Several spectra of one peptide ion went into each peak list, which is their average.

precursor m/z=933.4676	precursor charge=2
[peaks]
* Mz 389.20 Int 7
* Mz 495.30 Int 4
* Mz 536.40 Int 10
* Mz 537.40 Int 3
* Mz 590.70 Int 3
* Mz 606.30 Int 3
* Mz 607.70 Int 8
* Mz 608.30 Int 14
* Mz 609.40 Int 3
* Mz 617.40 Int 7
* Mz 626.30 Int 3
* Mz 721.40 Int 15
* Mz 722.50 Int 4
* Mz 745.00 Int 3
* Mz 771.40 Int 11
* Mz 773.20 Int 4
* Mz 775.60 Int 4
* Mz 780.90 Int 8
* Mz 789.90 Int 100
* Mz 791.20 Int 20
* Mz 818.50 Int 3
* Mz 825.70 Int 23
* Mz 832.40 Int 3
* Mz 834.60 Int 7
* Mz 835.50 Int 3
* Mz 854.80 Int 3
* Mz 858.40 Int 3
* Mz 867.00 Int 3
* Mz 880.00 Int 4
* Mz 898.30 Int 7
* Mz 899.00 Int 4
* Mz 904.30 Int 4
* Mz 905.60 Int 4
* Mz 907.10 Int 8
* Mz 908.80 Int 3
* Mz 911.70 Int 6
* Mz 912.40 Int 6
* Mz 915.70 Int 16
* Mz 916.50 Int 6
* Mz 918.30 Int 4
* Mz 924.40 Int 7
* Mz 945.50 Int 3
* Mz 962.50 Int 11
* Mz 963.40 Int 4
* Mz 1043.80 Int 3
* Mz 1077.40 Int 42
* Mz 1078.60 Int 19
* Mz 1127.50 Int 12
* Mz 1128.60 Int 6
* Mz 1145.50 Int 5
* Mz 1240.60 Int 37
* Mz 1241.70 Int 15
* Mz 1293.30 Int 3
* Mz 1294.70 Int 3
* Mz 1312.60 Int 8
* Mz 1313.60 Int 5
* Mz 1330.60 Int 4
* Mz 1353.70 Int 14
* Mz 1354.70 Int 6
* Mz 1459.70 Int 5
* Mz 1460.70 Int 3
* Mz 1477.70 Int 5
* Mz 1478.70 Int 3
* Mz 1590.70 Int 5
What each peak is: 789.90 (y13++); 1077.40 (y9); 1240.60 (y10); 825.70 (y14++); 1078.60 (y9 13C); 1241.70 (y10 13C); 721.40 (y6); 1353.70 (y11); 608.30 (b6-H2O); 1127.50 (b10-H2O); 771.40 (b7-H2O); 962.50 (y8); 536.40 (y4); 1312.60 (b12-H2O); 780.90 (y13-H2O++); 834.60 (y7); 389.20 (y3); 1354.70 (y11 13C); 1145.50 (b10); 1459.70 (b13-H2O); 1590.70 (b14); 1477.70 (b13); 963.40 (y8 13C); 1330.60 (b12); 904.30 (b8); 495.30 (b5-H2O); 722.50 (y6 13C); 945.50 (y8-NH3); 835.50 (y7 13C); 1478.70 (b13 13C); 626.30 (b6); 537.40 (y4 13C)
Proposed sequence: ESAPQLYDQINAFIEK [99%]
Mods: none
Chemical formula: C84H128N20O28
Calculated monoisotopic mass: 1864.9207 Da
Explained intensity: 71%
Backbone bonds with an ion: 11 of 15
Residues whose order the peaks leave open: E1-S2, P4-Q5, N11-A12, E15-K16

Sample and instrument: Species: Schizosaccharomyces pombe. Fragment ions were generated by CID. Expect fragment mass errors of up to 0.5 m/z.